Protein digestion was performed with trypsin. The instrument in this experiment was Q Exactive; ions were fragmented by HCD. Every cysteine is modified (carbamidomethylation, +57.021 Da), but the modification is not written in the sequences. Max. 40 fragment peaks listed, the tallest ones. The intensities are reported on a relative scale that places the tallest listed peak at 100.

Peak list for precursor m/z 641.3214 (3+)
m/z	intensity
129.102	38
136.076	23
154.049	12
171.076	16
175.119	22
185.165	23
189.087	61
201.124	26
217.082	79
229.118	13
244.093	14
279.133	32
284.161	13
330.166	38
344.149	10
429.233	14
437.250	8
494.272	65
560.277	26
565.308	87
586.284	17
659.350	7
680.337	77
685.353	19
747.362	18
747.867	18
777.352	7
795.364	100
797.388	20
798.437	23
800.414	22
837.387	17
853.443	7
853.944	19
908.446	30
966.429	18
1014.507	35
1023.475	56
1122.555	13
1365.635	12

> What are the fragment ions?
* 175.119 = y1
* 437.250 = y3
* 494.272 = y4
* 565.308 = y5
* 680.337 = y6
* 795.364 = y7
* 908.446 = y8
* 1023.475 = y9
* 1122.555 = y10
* 1365.635 = y12
* 747.362 = y13 2+
* 853.443 = y15 2+
* 217.082 = b2
* 330.166 = b3
* 429.233 = b4
* 800.414 = b7
* 1014.507 = b9
* 777.352 = y7-H2O
* 189.087 = a2
* 201.124 = internal DL-CO
* 229.118 = internal DL
* 244.093 = internal DQ
* 136.076 = immonium Y
* 747.867 = y13 2+ iso1

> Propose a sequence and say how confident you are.
1) SELVKDQVDLDDAGYVR - confident, 99%

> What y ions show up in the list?
y1, y3, y4, y5, y6, y7, y8, y9, y10, y12, y13 and y15.

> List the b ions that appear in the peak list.
b2, b3, b4, b7 and b9.

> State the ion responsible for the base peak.
The peak at m/z 795.364 comes from y7, that is, the last 7 residues (DDAGYVR), charge 1+.